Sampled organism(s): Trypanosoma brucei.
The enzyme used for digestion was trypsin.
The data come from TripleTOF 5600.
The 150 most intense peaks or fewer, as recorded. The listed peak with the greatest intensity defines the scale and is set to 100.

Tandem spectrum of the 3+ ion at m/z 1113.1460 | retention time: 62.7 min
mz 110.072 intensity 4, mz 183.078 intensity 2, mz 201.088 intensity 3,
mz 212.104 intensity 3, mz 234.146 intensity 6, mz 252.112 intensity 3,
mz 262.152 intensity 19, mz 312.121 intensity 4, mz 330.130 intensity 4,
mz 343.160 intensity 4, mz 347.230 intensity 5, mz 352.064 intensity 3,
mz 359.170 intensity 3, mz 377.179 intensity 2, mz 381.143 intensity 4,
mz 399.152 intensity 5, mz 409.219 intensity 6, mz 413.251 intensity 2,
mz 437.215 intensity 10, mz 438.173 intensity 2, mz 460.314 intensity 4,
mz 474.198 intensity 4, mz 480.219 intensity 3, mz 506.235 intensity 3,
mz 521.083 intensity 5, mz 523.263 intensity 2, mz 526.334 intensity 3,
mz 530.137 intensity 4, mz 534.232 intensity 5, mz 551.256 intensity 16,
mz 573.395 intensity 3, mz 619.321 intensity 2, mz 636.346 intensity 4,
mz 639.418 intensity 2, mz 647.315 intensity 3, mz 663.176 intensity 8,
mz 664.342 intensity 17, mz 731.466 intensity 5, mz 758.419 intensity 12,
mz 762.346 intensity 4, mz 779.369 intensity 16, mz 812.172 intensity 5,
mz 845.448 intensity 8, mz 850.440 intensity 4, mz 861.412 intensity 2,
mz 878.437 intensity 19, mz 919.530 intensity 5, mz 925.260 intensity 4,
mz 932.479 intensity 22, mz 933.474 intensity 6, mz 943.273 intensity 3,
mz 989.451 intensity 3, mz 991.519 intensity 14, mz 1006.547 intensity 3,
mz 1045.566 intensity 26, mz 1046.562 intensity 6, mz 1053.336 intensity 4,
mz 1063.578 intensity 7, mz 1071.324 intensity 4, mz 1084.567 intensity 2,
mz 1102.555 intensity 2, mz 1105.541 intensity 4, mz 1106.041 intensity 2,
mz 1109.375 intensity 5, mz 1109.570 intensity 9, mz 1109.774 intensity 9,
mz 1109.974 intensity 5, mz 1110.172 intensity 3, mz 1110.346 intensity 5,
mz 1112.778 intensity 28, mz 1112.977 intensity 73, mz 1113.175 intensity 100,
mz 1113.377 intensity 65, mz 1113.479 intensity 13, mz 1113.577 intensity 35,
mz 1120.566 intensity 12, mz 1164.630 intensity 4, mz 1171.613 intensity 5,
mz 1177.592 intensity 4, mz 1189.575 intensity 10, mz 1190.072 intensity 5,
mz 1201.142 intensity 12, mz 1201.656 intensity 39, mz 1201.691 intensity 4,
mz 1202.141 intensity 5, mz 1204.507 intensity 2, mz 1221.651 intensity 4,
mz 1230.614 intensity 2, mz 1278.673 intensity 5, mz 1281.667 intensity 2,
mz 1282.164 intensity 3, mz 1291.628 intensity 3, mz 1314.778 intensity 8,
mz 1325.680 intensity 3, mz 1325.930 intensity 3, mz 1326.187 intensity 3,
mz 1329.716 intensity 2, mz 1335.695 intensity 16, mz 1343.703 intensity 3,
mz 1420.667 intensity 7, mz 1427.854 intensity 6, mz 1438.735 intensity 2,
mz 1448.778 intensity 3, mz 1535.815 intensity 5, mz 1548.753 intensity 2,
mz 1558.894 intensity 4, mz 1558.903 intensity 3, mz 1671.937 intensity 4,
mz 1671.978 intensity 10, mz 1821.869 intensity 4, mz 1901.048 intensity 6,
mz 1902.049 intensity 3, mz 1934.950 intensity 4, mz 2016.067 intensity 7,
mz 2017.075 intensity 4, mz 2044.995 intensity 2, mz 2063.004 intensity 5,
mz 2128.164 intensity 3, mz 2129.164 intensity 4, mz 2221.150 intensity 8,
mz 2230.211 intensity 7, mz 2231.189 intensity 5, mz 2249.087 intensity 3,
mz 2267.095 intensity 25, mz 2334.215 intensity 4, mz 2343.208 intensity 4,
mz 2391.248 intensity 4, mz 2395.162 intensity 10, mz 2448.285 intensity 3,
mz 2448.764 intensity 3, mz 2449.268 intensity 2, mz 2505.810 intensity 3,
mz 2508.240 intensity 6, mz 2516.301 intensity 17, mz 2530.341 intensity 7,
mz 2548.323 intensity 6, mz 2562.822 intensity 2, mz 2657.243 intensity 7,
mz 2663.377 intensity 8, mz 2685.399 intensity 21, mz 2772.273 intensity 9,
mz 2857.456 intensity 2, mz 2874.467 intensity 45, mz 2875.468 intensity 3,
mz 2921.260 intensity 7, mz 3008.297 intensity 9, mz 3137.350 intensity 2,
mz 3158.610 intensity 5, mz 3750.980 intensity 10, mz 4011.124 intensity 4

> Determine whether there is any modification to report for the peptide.
Yes, it is modified: methylthio (MMTS) blocking on C5, methylthio (MMTS) blocking on C7 and methylthio (MMTS) blocking on C14.

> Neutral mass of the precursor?
3336.416 Da = 3 × (m/z − 1.00728).

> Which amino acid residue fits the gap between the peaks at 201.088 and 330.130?
Delta = 129.042; match: glutamate (E) (residue mass 129.043).

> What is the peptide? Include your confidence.
EAESC[+45.9877]DC[+45.9877]LQGFQIC[+45.9877]HSLGGGTGSGMGTLLISK - 99%

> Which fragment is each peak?
| m/z | ion |
|---|---|
| 110.072 | H immonium |
| 183.078 | b2-H2O |
| 201.088 | b2 |
| 234.146 | y2 |
| 312.121 | b3-H2O |
| 330.130 | b3 |
| 347.230 | y3 |
| 352.064 | internal SC[+45.9877]D |
| 399.152 | b4-H2O |
| 460.314 | y4 |
| 573.395 | y5 |
| 663.176 | b6-H2O |
| 731.466 | y7 |
| 812.172 | b7-H2O |
| 919.530 | y9 |
| 925.260 | b8-H2O |
| 943.273 | b8 |
| 1045.566 | y11-H2O |
| 1046.562 | y11-H2O M+1 |
| 1063.578 | y11 |
| 1071.324 | b9 |
| 1105.541 | y22^2 |
| 1106.041 | y22^2 M+1 |
| 1110.346 | b10-H2O |
| 1164.630 | y12 |
| 1189.575 | y24-NH3^2 |
| 1190.072 | y24-NH3^2 M+1 |
| 1221.651 | y13 |
| 1278.673 | y14 |
| 1335.695 | y15 |
| 1448.778 | y16 |
| 1535.815 | y17 |
| 1821.869 | y19 |
| 1934.950 | y20 |
| 2044.995 | y21-H2O |
| 2063.004 | y21 |
| 2249.087 | y23-H2O |
| 2267.095 | y23 |
| 2395.162 | y24 |
| 2508.240 | y25 |
| 2657.243 | y26 |
| 2772.273 | y27 |
| 2921.260 | y28 |
| 3008.297 | y29 |
| 3137.350 | y30 |